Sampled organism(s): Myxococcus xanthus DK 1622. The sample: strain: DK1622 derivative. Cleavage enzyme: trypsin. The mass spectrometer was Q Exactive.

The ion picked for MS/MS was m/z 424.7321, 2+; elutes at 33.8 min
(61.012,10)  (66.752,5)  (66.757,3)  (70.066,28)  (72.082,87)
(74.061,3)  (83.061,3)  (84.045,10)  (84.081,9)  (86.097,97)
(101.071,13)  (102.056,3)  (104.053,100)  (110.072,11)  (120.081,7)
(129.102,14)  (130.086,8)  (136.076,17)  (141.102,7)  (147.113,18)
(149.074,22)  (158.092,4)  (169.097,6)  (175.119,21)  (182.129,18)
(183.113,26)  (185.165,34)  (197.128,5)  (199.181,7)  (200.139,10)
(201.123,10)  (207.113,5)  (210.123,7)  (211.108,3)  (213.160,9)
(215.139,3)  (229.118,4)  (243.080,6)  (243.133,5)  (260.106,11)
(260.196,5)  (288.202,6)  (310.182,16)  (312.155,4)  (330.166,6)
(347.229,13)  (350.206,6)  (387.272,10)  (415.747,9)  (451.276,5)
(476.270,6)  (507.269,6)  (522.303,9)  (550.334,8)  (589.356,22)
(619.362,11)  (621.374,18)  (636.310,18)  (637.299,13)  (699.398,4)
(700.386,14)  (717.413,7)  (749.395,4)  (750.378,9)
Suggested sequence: MQLESLK
Confidence in the match: 0.50
Competing matches: MQIESLK (prob. 0.50)
The sequence fits with Ile and with Leu.
Identified fragments, taking the likeliest candidate: immonium E-H2O = 84.045, immonium K-NH3 = 84.081, immonium L/I = 86.097, immonium Q = 101.071, immonium E = 102.056, immonium M = 104.053, y1-H2O = 129.102, y1-NH3 = 130.086, y1 = 147.113, b2-NH3 = 243.080, b2 = 260.106, y2 = 260.196, LES-H2O internal = 312.155, LES internal = 330.166, y3 = 347.229, y6-H2O++ = 350.206, y4 = 476.270, y5 = 589.356, y6-H2O = 699.398, y6-NH3 = 700.386, y6 = 717.413